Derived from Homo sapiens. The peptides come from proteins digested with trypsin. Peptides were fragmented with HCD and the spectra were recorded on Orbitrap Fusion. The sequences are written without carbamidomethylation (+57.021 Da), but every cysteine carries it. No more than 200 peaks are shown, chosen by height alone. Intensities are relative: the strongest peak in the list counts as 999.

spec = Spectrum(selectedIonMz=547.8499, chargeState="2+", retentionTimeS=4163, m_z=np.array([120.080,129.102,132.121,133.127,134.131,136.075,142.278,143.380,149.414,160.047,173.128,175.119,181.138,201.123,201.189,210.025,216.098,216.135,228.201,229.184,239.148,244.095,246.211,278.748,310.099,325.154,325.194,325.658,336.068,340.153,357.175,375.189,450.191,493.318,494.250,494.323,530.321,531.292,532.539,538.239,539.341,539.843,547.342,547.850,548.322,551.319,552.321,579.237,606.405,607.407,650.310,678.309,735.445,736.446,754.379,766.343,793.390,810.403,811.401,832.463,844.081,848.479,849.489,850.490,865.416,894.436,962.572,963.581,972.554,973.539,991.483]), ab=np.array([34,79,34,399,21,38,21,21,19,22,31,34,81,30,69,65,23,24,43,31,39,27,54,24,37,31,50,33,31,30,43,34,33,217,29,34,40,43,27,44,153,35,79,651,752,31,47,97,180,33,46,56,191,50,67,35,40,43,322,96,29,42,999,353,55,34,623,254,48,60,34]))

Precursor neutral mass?
The neutral mass is 1093.685 Da, from (m/z − 1.00728) × 2.

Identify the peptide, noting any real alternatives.
K[Label:2H(4)]LNEILQAR[Label:13C(6)]
Reliability: near certain
Alternatives: none

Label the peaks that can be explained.
m/z 181.138: y1
m/z 228.201: b2-H2O
m/z 229.184: b2-NH3
m/z 246.211: b2
m/z 357.175: internal-LNE
m/z 493.318: y4
m/z 494.323: y4 iso1
m/z 539.341: precursor-NH3++
m/z 539.843: precursor-NH3++ iso1
m/z 547.850: precursor++
m/z 606.405: y5
m/z 607.407: y5 iso1
m/z 735.445: y6
m/z 736.446: y6 iso1
m/z 832.463: y7-NH3
m/z 849.489: y7
m/z 850.490: y7 iso1
m/z 962.572: y8
m/z 963.581: y8 iso1

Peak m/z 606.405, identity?
Identity of m/z 606.405: y5 - the last 5 residues (ILQAR), charge 1+.

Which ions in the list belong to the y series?
y1, y4, y5, y6, y7 and y8.

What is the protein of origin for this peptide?
Eukaryotic translation initiation factor 3 subunit C-like protein (EIF3CL, B5ME19), residues 333 to 341; number of other genes with the same peptide: 1.

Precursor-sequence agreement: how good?
Taking 547.8499 as the calculated m/z, the error equals 0.0 ppm.